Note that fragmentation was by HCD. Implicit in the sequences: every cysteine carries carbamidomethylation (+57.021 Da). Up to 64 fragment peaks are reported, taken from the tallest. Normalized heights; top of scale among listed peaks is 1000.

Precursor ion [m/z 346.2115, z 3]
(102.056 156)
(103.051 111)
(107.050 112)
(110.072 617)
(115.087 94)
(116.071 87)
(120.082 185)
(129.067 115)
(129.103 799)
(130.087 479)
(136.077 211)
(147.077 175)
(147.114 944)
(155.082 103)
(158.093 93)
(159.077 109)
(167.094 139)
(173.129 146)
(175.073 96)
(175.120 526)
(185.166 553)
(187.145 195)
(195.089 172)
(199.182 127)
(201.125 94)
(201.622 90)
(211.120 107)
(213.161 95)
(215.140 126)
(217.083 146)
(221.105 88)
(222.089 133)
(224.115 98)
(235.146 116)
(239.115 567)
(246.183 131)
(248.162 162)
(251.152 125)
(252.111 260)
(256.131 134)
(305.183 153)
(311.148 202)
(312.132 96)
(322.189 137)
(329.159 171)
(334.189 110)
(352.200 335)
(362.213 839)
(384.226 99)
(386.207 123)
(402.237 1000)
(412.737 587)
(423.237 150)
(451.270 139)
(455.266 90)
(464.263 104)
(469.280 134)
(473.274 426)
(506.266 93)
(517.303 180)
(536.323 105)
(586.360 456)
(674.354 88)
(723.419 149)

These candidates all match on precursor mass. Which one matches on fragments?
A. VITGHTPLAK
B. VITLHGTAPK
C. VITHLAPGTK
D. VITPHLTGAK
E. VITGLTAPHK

C
Counting the matched b and y ions gives 6 for A, 7 for B, 13 for C, 6 for D and 6 for E.

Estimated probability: 99%
Identified fragments:
110.072 imm(H)
116.071 y2-17(2+)
129.103 y1-18
130.087 y1-17
147.114 y1
155.082 internal PG
159.077 internal GT
185.166 a2
187.145 internal IT-28
201.622 y4(2+)
211.120 internal TH-28
213.161 b2
215.140 internal IT
221.105 internal TH-18
239.115 internal TH
248.162 y2
251.152 internal HL
256.131 internal PGT
305.183 y3
322.189 internal HLA
334.189 internal ITH-18
352.200 internal ITH
362.213 y7(2+)
384.226 y4-18
402.237 y4
412.737 y8(2+)
423.237 internal THLA
451.270 b4
455.266 y5-18
469.280 y9(2+)
473.274 y5
586.360 y6
723.419 y7